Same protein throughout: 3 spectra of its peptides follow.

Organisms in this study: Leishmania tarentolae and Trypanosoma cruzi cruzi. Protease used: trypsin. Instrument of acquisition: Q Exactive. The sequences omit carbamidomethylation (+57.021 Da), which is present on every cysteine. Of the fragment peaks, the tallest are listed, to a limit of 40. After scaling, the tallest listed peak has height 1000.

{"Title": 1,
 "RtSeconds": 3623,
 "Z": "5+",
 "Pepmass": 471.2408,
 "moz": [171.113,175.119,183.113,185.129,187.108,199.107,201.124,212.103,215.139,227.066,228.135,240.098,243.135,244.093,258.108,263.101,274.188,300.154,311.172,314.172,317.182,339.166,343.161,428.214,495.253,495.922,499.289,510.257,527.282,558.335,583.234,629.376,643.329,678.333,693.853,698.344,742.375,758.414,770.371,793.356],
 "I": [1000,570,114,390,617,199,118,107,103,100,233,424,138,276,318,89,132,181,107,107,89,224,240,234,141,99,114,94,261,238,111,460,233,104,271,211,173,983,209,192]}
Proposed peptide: GLEQVQDVPTSTDRKPTGMHR (prob. 0.99)
Assignments: 171.113 is b2, 175.119 is y1, 300.154 is b3, 343.161 is internal-VQD, 428.214 is b4, 495.253 is y13 3+, 499.289 is a5, 510.257 is b5-NH3, 527.282 is b5, 643.329 is y11 2+, 693.853 is y12 2+, 698.344 is y6, 742.375 is y13 2+, 770.371 is b7

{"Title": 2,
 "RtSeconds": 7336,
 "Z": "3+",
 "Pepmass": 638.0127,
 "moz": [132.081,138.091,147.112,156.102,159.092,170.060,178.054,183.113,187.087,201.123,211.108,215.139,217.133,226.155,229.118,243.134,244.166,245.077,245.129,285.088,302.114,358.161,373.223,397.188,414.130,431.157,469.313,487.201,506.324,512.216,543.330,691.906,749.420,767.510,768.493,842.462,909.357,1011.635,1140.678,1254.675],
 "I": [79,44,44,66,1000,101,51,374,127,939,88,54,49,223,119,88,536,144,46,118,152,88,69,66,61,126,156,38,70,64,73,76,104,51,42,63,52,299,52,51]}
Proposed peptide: EVWDELEPFKGLPKPK (prob. 0.99)
Assignments: 147.112 is y1, 159.092 is Imm-W, 201.123 is a2, 211.108 is b2-H2O, 215.139 is internal-EL-CO, 217.133 is internal-PF-CO, 226.155 is y2-H2O, 229.118 is b2, 243.134 is internal-EL, 244.166 is y2, 245.077 is internal-DE, 245.129 is internal-PF, 302.114 is internal-WD, 358.161 is internal-DEL, 373.223 is internal-PFK, 397.188 is b3-H2O, 431.157 is internal-WDE, 469.313 is y4, 487.201 is internal-DELE, 506.324 is y9 2+, 512.216 is b4-H2O, 543.330 is internal-PFKGL, 691.906 is y12 2+, 749.420 is y13 2+, 767.510 is y7, 842.462 is y14 2+, 1011.635 is y9, 1140.678 is y10

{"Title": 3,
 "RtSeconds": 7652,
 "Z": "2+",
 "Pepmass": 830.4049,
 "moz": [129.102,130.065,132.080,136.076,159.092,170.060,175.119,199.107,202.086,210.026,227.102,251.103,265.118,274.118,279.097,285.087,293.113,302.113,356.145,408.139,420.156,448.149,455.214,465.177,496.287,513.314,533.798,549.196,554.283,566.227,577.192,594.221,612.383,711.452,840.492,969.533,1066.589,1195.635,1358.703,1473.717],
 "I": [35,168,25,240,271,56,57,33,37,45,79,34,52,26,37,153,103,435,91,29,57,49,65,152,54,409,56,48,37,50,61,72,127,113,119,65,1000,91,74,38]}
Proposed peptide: WDYEPEEVVPQLR (prob. 0.99)
Assignments: 136.076 is Imm-Y, 159.092 is Imm-W, 175.119 is y1, 199.107 is internal-EP-CO, 227.102 is internal-EP, 251.103 is internal-DY-CO, 265.118 is internal-YE-CO, 274.118 is a2, 279.097 is internal-DY, 293.113 is internal-YE, 302.113 is b2, 356.145 is internal-EPE, 408.139 is internal-DYE, 455.214 is internal-PEEV, 465.177 is b3, 496.287 is y4-NH3, 513.314 is y4, 533.798 is y9 2+, 554.283 is internal-PEEVV, 566.227 is a4, 594.221 is b4, 612.383 is y5, 711.452 is y6, 840.492 is y7, 969.533 is y8, 1066.589 is y9, 1195.635 is y10, 1358.703 is y11, 1473.717 is y12

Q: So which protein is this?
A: Uncharacterized protein (LtaPh_3629800, A0A640KV11, Leishmania tarentolae).

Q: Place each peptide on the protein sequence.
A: GLEQVQDVPTSTDRKPTGMHR (34-54), EVWDELEPFKGLPKPK (81-96), WDYEPEEVVPQLR (266-278).

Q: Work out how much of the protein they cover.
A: 50 of its 346 residues (14%).